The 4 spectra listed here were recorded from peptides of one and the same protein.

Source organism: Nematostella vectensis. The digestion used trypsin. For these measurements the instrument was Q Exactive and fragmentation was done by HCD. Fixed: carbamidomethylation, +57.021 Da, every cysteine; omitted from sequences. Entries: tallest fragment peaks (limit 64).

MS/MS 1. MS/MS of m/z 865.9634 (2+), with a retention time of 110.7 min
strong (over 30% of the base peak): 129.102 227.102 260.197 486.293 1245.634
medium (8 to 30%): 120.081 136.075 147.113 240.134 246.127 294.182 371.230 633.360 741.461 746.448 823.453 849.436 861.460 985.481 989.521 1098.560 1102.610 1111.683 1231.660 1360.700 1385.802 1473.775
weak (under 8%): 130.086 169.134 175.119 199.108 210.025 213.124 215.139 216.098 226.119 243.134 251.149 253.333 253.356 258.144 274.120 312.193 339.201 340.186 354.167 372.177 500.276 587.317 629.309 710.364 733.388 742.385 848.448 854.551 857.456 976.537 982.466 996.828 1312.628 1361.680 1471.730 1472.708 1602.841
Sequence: KELEELQDLFPEIK
How sure: 0.99
What each peak is: 120.081 = Imm-F, 129.102 = y1-H2O+, 130.086 = y1-NH3+, 147.113 = y1+, 199.108 = internal PE-CO, 215.139 = internal EL-CO, 227.102 = internal PE, 240.134 = b2-H2O+, 243.134 = internal EL, 258.144 = b2+, 260.197 = y2+, 340.186 = internal PEI, 354.167 = internal ELE-H2O, 371.230 = b3+, 372.177 = internal ELE, 486.293 = y4+, 500.276 = b4+, 629.309 = b5+, 633.360 = y5+, 742.385 = b6+, 746.448 = y6+, 857.456 = precursor-NH3++, 861.460 = y7+, 985.481 = b8+, 989.521 = y8+, 1098.560 = b9+, 1102.610 = y9+, 1231.660 = y10+, 1245.634 = b10+, 1360.700 = y11+, 1471.730 = b12+, 1473.775 = y12+, 1602.841 = y13+

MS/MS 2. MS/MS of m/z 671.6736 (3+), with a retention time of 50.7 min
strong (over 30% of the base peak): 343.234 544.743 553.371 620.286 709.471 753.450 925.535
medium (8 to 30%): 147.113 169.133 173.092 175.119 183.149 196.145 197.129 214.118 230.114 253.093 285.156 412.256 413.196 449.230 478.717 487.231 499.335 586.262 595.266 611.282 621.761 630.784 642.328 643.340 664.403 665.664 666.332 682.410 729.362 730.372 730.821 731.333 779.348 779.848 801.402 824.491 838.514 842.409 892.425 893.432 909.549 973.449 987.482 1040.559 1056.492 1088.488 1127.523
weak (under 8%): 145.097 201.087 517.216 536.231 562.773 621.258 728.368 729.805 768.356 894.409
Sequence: RKQEEGNMDTAAEPIPVK
How sure: 0.99
What each peak is: 145.097 = internal TA-CO, 147.113 = y1+, 169.133 = internal PV-CO, 173.092 = internal TA, 197.129 = internal PV, 201.087 = internal AE, 343.234 = y3+, 413.196 = b7-NH3++, 478.717 = b8-NH3++, 487.231 = b8++, 536.231 = b9-NH3++, 544.743 = b9++, 553.371 = y5+, 586.262 = b10-H2O++, 595.266 = b10++, 630.784 = b11++, 664.403 = y6-H2O+, 665.664 = precursor-H2O+++, 682.410 = y6+, 728.368 = b6+, 730.821 = b13++, 753.450 = y7+, 779.348 = b14++, 779.848 = b14++ 13C, 824.491 = y8+, 842.409 = b7+, 925.535 = y9+, 973.449 = b8+, 1040.559 = y10+, 1088.488 = b9+

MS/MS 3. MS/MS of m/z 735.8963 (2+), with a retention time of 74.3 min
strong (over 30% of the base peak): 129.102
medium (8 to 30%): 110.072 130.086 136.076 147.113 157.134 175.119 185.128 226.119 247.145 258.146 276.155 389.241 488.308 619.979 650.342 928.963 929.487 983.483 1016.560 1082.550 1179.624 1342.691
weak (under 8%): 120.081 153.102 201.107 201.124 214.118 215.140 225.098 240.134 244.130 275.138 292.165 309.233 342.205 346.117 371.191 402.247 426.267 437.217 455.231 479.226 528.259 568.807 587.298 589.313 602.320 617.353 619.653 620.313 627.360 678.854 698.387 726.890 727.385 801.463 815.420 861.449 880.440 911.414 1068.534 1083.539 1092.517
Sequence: KYYSQALEVLEK
How sure: 0.99
What each peak is: 129.102 = y1-H2O+, 130.086 = y1-NH3+, 136.076 = Imm-Y, 147.113 = y1+, 258.146 = y2-H2O+, 275.138 = b2-NH3+, 276.155 = y2+, 292.165 = b2+, 342.205 = internal LEV, 389.241 = y3+, 437.217 = b3-H2O+, 455.231 = b3+, 488.308 = y4+, 589.313 = b10-H2O++, 617.353 = y5+, 726.890 = precursor-H2O++, 727.385 = precursor-NH3++, 801.463 = y7+, 983.483 = b8+, 1016.560 = y9+, 1082.550 = b9+, 1179.624 = y10+, 1342.691 = y11+

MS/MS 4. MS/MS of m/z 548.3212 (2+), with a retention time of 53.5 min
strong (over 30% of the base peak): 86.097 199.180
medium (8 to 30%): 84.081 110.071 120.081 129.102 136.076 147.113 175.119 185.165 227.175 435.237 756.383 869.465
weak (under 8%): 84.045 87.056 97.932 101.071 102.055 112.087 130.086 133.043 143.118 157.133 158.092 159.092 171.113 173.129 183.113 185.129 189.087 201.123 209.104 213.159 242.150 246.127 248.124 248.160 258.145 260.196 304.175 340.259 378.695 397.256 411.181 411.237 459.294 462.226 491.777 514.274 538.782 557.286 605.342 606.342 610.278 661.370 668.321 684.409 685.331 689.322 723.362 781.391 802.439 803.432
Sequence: LLLAQCHLK
How sure: 0.99
What each peak is: 84.045 = Imm-Q-NH3, 84.081 = Imm-K-NH3, 86.097 = Imm-L/I, 101.071 = Imm-Q, 110.071 = Imm-H, 129.102 = y1-H2O+, 130.086 = y1-NH3+, 133.043 = Imm-C(cam), 147.113 = y1+, 157.133 = internal LA-CO, 185.129 = internal LA, 199.180 = a2+, 227.175 = b2+, 260.196 = y2+, 340.259 = b3+, 378.695 = y6++, 397.256 = y3+, 411.181 = internal CHL, 435.237 = y7++, 491.777 = y8++, 557.286 = y4+, 668.321 = y5-NH3+, 756.383 = y6+, 869.465 = y7+

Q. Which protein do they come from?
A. Nuclear autoantigenic sperm protein (NEMVEDRAFT_v1g245662, A7SJG6).

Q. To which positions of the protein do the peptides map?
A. LLLAQCHLK (276-284), KYYSQALEVLEK (295-306), KELEELQDLFPEIK (339-352), RKQEEGNMDTAAEPIPVK (395-412).

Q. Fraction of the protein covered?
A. Sequence coverage is 12% (53 of 449 residues).